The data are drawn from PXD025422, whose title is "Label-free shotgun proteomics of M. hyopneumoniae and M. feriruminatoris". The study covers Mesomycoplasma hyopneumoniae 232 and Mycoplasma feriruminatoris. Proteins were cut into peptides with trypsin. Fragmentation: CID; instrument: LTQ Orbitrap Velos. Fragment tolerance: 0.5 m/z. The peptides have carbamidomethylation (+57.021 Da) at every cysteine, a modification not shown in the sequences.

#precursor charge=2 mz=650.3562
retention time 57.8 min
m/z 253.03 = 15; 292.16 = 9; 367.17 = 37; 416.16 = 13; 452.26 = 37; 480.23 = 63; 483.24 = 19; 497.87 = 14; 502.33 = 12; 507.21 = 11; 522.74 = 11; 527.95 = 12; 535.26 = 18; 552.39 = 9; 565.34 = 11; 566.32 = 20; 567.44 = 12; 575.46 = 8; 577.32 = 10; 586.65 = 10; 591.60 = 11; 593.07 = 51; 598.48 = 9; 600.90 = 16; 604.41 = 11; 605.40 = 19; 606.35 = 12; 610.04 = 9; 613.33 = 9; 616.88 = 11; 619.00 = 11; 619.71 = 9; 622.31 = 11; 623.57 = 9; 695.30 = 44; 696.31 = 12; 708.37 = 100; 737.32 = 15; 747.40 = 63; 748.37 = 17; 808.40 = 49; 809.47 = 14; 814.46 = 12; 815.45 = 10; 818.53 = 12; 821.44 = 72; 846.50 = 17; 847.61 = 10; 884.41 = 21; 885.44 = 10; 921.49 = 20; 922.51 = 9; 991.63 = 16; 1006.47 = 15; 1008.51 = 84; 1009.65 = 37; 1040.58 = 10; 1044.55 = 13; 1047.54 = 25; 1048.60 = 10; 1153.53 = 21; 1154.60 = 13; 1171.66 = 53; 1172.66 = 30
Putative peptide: KYSLIENSAFK
Confidence: very likely, 90%
Theoretical neutral mass: 1298.6871 Da | Bonds covered: 9 of 10 | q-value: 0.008 | Protein: Protein p97 cilium adhesin (P97, Q601L9) | Taxon: Mesomycoplasma hyopneumoniae | Precursor neutral mass: 1298.698 Da | Order not shown by the fragments: S8-A9
Annotated peaks:
  292.16 b2
  452.26 y4
  566.32 y5
  605.40 b5
  695.30 y6
  696.31 y6 iso1
  808.40 y7
  809.47 y7 iso1
  921.49 y8
  922.51 y8 iso1
  1006.47 b9
  1008.51 y9
  1009.65 y9 iso1
  1153.53 b10
  1171.66 y10
  1172.66 y10 iso1